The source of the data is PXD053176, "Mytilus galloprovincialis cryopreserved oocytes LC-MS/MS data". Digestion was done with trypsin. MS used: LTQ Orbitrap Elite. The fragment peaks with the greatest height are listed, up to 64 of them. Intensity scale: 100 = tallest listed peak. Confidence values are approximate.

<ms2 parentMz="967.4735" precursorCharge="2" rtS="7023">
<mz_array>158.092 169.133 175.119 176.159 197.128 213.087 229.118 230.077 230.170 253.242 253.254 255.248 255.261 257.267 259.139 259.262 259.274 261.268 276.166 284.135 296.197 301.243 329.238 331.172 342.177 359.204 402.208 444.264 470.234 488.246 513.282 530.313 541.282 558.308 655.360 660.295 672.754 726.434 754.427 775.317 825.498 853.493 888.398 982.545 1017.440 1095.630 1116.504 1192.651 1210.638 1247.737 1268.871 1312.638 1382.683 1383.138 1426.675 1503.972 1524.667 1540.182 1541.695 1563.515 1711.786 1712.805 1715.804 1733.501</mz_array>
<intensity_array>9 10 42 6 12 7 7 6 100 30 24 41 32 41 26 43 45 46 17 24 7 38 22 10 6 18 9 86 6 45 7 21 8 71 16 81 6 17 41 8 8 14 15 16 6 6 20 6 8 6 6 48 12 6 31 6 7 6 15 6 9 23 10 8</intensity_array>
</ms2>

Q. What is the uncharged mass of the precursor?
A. In daltons, 1932.932, from (m/z − 1.00728) × 2.

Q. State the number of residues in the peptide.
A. Peptide length = 15 residues.

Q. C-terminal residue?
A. Arginine, i.e. R.

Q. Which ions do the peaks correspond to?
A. 175.119 y1 +R, 276.166 y2 +T, 329.238 b1 +[TMT6plex]-V, 444.264 b2 +D, 558.308 b3 +N, 655.360 b4 +P, 754.427 b5 +V, 853.493 b6 +V, 982.545 b7 +E, 1095.630 b8 +L, 158.092 y1-NH3, 259.139 y2-NH3, 359.204 y3-CH4SO, 488.246 y4-CH4SO, 660.295 y6-CH4SO, 775.317 y7-CH4SO, 888.398 y8-CH4SO, 1017.440 y9-CH4SO, 1312.638 y12-CH4SO, 1426.675 y13-CH4SO, 541.282 b3-NH3, 301.243 a1, 530.313 a3, 726.434 a5, 825.498 a6, 296.197 int. PVV, 230.170 whole tag

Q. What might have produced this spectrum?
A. [TMT6plex]-VDNPVVELDGDEM[Oxidation]TR
How sure: almost certain, 99%

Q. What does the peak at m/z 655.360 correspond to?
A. The signal at m/z 655.360 corresponds to b4, namely the first 4 residues (VDNP), charge 1+.

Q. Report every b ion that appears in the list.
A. b1, b2, b3, b4, b5, b6, b7 and b8.

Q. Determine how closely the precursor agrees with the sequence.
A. The expected m/z is 967.4724, making the error +1.2 ppm.

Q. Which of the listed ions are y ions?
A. y1 and y2.